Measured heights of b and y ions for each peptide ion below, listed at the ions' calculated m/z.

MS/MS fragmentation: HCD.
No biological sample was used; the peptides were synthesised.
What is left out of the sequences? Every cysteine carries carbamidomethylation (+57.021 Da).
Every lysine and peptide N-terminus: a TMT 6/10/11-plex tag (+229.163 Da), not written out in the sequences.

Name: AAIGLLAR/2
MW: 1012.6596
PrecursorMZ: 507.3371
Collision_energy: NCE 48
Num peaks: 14
175.119 999 y1
246.156 130 y2
301.207 400 b1
357.237 30 y7^2+
359.240 70 y3
372.244 490 b2
472.324 30 y4
485.328 180 b3
529.346 60 y5
542.350 769 b4
642.430 30 y6
655.434 240 b5
713.467 50 y7
768.518 30 b6

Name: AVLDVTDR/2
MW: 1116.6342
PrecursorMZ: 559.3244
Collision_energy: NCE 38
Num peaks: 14
175.119 999 y1
290.146 40 y2
301.207 280 b1
391.194 30 y3
400.276 250 b2
490.262 619 y4
513.360 120 b3
605.289 40 y5
628.387 709 b4
718.373 70 y6
727.455 120 b5
817.441 70 y7
828.503 40 b6
943.530 150 b7

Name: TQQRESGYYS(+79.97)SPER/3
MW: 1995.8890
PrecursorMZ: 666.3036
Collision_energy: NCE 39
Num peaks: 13
175.119 999 y1
304.162 90 y2
331.218 130 b1
372.222 170 b4^2+
401.214 180 y3
436.743 120 b5^2+
459.276 170 b2
480.259 50 b6^2+
488.246 200 y4
508.770 120 b7^2+
587.335 110 b3
590.301 250 b8^2+
671.833 120 b9^2+

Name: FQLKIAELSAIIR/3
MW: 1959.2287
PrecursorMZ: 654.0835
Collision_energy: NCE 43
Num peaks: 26
175.119 999 y1
288.203 127 y2
377.239 352 b1
401.287 42 y3
472.324 56 y4
488.323 535 b4^2+
505.297 380 b2
544.865 338 b5^2+
559.356 155 y5
580.384 281 b6^2+
618.381 155 b3
644.905 746 b7^2+
671.935 113 y10^2+
672.440 450 y6
701.447 352 b8^2+
728.477 98 y11^2+
744.963 591 b9^2+
780.482 239 b10^2+
792.506 169 y12^2+
801.483 141 y7
837.024 42 b11^2+
872.520 324 y8
893.566 98 b12^2+
975.639 28 b4
985.604 197 y9
1342.862 42 y10

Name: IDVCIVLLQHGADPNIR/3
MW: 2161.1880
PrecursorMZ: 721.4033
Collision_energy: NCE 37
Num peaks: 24
175.119 70 y1
288.203 20 y2
343.254 30 b1
440.225 130 y8^2+
458.281 110 b2
499.299 999 y4
557.350 110 b3
560.797 10 y10^2+
614.326 20 y5
685.363 50 y6
710.913 10 b10^2+
717.380 350 b4
742.384 240 y7
830.464 390 b5
832.456 100 b13^2+
879.443 190 y8
929.533 350 b6
1007.502 90 y9
1042.617 180 b7
1120.586 60 y10
1155.701 60 b8
1233.670 30 y11
1283.760 30 b9
1332.738 10 y12